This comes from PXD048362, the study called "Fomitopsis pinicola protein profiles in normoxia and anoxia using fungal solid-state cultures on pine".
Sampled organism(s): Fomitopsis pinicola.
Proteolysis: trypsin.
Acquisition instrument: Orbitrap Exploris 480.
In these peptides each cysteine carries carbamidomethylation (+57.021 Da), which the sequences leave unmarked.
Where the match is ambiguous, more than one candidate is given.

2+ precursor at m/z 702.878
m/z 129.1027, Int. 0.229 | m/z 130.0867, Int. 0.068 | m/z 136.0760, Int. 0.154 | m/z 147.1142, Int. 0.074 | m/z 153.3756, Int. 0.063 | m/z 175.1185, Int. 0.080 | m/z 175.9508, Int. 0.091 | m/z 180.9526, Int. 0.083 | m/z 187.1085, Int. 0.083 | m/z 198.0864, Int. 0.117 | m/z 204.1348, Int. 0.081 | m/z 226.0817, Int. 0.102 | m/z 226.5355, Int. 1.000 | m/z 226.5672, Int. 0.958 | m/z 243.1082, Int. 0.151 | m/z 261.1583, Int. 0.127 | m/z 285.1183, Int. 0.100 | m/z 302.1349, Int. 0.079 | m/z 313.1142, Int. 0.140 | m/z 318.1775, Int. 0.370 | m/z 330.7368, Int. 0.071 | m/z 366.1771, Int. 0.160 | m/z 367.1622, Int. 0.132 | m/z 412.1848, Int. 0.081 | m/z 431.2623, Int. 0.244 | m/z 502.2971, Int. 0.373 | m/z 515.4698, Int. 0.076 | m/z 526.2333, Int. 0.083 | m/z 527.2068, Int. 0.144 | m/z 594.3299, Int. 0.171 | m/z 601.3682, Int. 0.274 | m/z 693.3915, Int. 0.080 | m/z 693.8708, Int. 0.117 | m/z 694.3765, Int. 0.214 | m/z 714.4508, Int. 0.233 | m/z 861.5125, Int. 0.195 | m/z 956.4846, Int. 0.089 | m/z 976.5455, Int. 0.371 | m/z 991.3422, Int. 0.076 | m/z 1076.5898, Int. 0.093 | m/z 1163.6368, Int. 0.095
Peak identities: 147.1142 -> y1 +K | 204.1348 -> y2 +G | 261.1583 -> y3 +G | 318.1775 -> y4 +G | 431.2623 -> y5 +L | 502.2971 -> y6 +A | 601.3682 -> y7 +V | 714.4508 -> y8 +I | 861.5125 -> y9 +F | 976.5455 -> y10 +D | 243.1082 -> b2 +QN | 129.1027 -> y1-H2O | 130.0867 -> y1-NH3 | 187.1085 -> y2-NH3 | 226.0817 -> b2-NH3 | 313.1142 -> b3-NH3 | 412.1848 -> b4-NH3 | 526.2333 -> b5-H2O | 527.2068 -> b5-NH3 | 956.4846 -> b9-H2O | 693.8708 -> precursor-H2O++ | 302.1349 -> internal SVD
Candidates:
1. QNSVDFIVALGGGK (99%)
Modified residues: none | Intensity explained: 49% | Bonds covered: 11 of 13 | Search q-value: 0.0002 | Neutral mass: 1403.741 Da